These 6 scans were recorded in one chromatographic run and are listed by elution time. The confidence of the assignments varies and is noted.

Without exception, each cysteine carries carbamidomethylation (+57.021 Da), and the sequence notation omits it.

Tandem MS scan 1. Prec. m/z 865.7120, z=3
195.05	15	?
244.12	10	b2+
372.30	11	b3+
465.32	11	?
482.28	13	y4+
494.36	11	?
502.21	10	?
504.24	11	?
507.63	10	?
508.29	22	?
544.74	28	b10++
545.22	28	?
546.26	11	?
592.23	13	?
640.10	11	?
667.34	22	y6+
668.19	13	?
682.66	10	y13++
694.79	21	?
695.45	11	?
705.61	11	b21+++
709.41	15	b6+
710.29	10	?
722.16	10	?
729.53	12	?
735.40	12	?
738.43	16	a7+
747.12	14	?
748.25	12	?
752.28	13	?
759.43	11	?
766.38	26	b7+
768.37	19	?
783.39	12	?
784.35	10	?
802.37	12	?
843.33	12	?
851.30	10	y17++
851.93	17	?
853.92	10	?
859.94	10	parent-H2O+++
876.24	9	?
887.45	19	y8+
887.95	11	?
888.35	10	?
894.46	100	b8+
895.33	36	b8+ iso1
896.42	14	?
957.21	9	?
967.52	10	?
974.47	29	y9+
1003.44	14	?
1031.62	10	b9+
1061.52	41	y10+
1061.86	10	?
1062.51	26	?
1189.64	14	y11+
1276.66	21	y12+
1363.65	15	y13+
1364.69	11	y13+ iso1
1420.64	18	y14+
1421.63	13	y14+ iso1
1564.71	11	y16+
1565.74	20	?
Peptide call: SRQSSYGQHGSGSSQSSGYGQYGSR
Assignment confidence: 99%
Backbone bonds with an ion: 16 of 24; Stretches of unproven order: S1-R2, S4-Y6, G18-Y19, G20-Q21, Y22-R25

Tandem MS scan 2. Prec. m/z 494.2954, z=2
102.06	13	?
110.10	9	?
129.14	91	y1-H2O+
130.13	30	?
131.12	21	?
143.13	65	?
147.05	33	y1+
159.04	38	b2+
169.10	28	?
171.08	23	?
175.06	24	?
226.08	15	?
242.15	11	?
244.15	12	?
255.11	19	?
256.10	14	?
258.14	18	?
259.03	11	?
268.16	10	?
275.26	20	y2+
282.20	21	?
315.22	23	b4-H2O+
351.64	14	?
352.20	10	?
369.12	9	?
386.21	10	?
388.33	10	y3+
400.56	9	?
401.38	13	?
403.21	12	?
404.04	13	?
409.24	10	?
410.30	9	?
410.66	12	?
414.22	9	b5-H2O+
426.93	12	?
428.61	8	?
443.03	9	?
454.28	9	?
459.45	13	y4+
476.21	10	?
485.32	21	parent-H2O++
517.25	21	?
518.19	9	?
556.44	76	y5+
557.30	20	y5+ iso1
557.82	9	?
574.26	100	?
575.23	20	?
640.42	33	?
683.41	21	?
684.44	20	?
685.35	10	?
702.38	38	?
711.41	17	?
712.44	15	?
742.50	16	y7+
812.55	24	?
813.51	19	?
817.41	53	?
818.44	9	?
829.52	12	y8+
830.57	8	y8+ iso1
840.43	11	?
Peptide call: TGSSVPAIKK
Assignment confidence: 99%
Backbone bonds with an ion: 7 of 9; Stretches of unproven order: T1-G2, S4-V5

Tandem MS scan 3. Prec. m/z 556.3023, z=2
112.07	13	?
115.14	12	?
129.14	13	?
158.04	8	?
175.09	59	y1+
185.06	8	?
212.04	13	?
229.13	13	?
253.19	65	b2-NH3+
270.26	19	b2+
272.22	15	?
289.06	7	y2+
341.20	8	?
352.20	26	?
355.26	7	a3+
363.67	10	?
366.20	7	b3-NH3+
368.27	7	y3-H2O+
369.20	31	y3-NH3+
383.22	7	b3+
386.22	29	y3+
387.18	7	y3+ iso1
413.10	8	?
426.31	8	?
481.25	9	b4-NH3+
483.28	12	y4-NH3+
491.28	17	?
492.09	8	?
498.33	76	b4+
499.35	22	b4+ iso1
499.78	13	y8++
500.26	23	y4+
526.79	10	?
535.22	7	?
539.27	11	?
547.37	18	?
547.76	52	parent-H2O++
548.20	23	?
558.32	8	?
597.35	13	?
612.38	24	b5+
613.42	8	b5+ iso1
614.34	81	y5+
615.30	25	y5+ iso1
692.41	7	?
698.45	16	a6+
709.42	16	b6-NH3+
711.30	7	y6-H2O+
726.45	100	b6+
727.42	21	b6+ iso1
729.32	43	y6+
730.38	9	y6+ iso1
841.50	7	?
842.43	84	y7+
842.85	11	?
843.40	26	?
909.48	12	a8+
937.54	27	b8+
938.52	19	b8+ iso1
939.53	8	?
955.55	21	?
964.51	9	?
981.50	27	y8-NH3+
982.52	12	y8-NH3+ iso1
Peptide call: IRLDNNPNR
Assignment confidence: 99%
Backbone bonds with an ion: 8 of 8; Stretches of unproven order: none

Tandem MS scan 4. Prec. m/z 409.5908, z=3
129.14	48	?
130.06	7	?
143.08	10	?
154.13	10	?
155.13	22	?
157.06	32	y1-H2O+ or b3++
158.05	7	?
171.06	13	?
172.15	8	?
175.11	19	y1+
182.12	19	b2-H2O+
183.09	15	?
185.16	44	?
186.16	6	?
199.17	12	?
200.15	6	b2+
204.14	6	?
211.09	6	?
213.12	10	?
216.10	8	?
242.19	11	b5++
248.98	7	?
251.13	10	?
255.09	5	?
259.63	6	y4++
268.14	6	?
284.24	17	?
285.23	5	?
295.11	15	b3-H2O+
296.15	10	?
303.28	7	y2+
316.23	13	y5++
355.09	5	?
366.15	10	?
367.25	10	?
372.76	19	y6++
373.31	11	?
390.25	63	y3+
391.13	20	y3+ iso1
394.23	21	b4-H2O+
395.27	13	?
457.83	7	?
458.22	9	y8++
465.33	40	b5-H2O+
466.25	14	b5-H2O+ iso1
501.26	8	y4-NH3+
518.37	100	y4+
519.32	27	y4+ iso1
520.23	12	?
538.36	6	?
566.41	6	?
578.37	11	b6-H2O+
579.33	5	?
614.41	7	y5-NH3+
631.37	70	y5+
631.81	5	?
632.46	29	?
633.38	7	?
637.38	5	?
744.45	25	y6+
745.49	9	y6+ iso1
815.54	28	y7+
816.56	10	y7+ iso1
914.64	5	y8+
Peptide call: QALVALLKSQR
Assignment confidence: 99%
Backbone bonds with an ion: 9 of 10; Stretches of unproven order: Q1-A2

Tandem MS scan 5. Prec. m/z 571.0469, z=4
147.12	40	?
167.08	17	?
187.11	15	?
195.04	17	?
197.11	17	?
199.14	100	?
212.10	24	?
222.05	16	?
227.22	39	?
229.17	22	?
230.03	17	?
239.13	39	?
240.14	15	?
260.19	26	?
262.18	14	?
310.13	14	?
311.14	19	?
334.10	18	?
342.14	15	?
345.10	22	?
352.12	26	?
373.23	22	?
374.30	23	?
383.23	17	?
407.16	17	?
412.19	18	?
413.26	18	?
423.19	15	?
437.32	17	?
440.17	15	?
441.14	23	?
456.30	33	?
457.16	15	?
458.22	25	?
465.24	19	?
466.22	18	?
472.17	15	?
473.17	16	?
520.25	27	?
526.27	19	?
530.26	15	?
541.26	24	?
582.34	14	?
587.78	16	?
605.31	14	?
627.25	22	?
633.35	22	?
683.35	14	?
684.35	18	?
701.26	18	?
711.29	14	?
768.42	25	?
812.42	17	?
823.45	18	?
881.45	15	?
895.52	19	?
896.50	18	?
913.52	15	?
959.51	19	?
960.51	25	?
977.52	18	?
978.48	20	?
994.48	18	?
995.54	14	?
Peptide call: unassigned

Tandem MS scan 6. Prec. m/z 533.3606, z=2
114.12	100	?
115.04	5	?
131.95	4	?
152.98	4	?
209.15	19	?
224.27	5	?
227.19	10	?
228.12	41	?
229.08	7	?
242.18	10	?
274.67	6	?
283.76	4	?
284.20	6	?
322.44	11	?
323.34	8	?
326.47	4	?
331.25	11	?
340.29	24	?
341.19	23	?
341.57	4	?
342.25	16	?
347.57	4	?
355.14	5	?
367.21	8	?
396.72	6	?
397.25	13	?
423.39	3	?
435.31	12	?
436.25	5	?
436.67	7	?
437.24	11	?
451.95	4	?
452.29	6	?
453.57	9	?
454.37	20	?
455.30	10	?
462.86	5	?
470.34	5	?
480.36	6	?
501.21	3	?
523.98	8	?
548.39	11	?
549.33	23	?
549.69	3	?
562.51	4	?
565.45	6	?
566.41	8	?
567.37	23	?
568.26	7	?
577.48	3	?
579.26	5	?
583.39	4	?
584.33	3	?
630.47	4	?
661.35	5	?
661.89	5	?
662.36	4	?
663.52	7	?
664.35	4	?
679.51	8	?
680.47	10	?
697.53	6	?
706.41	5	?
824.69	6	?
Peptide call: no confident match

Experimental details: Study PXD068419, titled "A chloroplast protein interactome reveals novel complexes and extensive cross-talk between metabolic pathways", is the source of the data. organism=Chlamydomonas reinhardtii. Conditions of this sample: material: cells; genotype: expressing Venus-3xFLAG-tagged chloroplast protein; treatment: anti-FLAG affinity purification; medium: TP medium, air bubbling, 150 umol photons m-2 s-1 light; extract: FLAG pull-down eluate, in-gel tryptic digest. Digest: trypsin. Spectrometer: Orbitrap Fusion Lumos. Low-resolution MS/MS; allow 0.5 m/z on fragment masses.